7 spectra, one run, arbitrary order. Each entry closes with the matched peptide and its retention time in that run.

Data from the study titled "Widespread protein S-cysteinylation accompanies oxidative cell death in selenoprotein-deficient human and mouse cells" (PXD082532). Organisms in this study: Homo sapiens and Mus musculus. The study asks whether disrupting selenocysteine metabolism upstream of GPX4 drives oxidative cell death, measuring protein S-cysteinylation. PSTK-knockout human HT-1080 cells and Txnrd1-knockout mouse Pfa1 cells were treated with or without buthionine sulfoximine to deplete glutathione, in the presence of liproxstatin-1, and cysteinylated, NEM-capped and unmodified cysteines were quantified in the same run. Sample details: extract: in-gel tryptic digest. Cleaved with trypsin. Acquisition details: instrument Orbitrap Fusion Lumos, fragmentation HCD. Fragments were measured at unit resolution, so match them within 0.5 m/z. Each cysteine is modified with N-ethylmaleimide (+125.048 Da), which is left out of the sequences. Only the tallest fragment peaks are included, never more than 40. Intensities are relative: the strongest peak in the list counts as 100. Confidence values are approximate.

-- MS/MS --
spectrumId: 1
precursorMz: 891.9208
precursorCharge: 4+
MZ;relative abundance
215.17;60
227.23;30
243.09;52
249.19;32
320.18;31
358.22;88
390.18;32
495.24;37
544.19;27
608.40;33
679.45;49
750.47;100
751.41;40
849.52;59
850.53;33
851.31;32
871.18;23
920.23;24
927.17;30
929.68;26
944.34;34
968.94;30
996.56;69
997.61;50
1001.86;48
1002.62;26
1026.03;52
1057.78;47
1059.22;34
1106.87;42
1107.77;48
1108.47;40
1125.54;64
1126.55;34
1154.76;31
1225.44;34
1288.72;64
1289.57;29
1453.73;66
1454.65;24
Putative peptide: LEM(ox)TAVADIFDRDGDGYIDYYEFVAALHPNK (prob. 0.99)
Interpreted peaks: y7 750.47, y3 358.22, y9 996.56, y11 1288.72, y10 1125.54, a2 215.17, y8 849.52, b2 243.09, y9 isotope 997.61, y6 679.45, y26 3+ 1001.86, b19 2+ 1057.78, y7 isotope 751.41, y29 3+ 1108.47, y4 495.24, y28 3+ 1059.22, y10 isotope 1126.55, y5 608.40, y8 isotope 850.53, b3 390.18, y25 3+ 968.94, y11 isotope 1289.57, b5-H2O 544.19
Recorded at 112.5 min

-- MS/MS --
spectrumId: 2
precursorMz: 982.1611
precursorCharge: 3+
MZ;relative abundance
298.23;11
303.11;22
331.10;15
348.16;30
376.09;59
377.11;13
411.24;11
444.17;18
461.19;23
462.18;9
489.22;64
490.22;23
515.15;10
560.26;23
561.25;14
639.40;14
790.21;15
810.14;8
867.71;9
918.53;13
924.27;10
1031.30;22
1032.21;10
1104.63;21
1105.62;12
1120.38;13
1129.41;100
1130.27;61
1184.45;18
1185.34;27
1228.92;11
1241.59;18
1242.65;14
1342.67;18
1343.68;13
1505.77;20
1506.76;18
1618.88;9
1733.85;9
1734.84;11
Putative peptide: CFLAQPVTLLDIYTHWQQTSELGR (prob. 0.99)
Interpreted peaks: y19 2+ 1129.41, b3 489.22, b2 376.09, a2 348.16, b3 isotope 490.22, b4 560.26, a3 461.19, y17 2+ 1031.30, y9 1104.63, y12 1505.77, y12 isotope 1506.76, y11 1342.67, y10 1241.59, y10 isotope 1242.65, y11 isotope 1343.68, y8 918.53, b2 isotope 377.11, y9 isotope 1105.62, y21 2+ 1228.92, y14 isotope 1734.84, y15 2+ 924.27, y14 2+ 867.71, y14 1733.85, y13 1618.88, y13 2+ 810.14
Recorded at 130.5 min

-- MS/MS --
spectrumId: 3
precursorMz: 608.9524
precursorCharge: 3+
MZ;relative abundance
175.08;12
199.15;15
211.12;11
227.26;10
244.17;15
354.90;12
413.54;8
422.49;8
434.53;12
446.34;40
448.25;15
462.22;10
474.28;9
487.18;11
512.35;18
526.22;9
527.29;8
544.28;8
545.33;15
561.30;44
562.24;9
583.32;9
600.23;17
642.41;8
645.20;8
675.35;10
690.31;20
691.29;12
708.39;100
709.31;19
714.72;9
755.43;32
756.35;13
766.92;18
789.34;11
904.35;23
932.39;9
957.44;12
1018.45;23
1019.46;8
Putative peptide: M(ox)PTQSEVDNVFDTGLR (prob. 0.99)
Interpreted peaks: y6 708.39, y5 or b5 561.30, y4 446.34, b8 904.35, b9 1018.45, b6 or b12 2+ 690.31, y6 isotope 709.31, y1 175.08, y6 2+ 354.90, b7 789.34, b4 474.28, b9 isotope 1019.46, y5-NH3 or b5-NH3 544.28
Recorded at 71.5 min

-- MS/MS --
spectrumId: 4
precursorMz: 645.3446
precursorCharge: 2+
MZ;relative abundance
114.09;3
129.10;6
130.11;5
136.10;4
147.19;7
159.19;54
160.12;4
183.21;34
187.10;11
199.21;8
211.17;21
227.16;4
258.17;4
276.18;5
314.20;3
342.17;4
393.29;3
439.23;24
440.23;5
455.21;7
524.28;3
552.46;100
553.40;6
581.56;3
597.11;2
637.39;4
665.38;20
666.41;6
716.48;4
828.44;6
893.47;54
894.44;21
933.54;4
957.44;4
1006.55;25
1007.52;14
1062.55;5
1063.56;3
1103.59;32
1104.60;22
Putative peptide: SVPLCILYEK (prob. 0.99)
Interpreted peaks: y4 or y8 2+ 552.46, y6 893.47, a2 159.19, y8 1103.59, y7 1006.55, y3 439.23, y8 isotope 1104.60, y6 isotope 894.44, y5 665.38, y7 isotope 1007.52, b2 187.10, y1 147.19, y5 isotope 666.41, y1-H2O 129.10, y2 276.18, y3 isotope 440.23, y2-H2O 258.17, imm. Y 136.10
Recorded at 94.4 min

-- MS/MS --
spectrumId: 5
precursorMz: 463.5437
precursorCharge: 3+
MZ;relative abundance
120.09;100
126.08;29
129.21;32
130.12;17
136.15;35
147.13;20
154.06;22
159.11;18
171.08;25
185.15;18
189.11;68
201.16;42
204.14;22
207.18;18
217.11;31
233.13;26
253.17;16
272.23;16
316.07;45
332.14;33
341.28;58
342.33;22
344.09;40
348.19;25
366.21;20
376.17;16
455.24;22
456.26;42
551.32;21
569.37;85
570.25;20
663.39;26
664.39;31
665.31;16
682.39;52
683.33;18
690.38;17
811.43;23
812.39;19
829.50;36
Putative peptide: SEDCFILDHGK (prob. 0.99)
Interpreted peaks: imm. F 120.09, y5 569.37, a2 189.11, y3 341.28, y6 682.39, y4 456.26, y7 829.50, b3 332.14, y1-H2O 129.21, b2 217.11, y3 2+ 171.08, y7-H2O 811.43, y2 204.14, y5-H2O 551.32, y5 isotope 570.25, y1 147.13, y6 isotope 683.33
Recorded at 62.0 min

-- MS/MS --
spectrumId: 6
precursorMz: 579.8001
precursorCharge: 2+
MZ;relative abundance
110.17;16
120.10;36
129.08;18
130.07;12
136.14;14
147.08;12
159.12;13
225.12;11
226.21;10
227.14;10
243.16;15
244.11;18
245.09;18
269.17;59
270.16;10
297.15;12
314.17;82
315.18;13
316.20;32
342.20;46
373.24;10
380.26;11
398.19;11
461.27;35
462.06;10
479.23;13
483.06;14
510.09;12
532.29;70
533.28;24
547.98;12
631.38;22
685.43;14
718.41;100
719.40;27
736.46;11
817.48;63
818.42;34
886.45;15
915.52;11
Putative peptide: CIVSVAGGATR (prob. 0.99)
Interpreted peaks: y8 718.41, a2 314.17, y6 532.29, y9 817.48, b2 342.20, y5 461.27, y9 isotope 818.42, y7 2+ 316.20, y8 isotope 719.40, y6 isotope 533.28, y7 631.38
Recorded at 75.7 min

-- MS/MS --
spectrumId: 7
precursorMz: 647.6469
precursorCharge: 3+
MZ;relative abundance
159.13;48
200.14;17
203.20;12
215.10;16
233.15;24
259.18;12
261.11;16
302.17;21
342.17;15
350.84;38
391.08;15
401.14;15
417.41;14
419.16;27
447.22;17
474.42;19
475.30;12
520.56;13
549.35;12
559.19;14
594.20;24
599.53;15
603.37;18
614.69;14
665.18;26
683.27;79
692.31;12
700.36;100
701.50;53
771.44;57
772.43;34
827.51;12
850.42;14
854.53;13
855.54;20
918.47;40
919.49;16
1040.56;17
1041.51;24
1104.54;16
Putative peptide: STMVGTPYWM(ox)APEVVTR (prob. 0.99)
Interpreted peaks: y6 700.36, y11 2+ 683.27, y7 771.44, y6 isotope 701.50, imm. W 159.13, y8 918.47, y6 2+ 350.84, y7 isotope 772.43, b4 419.16, b3-H2O or y5 2+ 302.17, y4 474.42, y5 603.37, y8 isotope 919.49, y9 1104.54, b4-H2O 401.14, b6-H2O 559.19, y2-NH3 259.18
Recorded at 84.4 min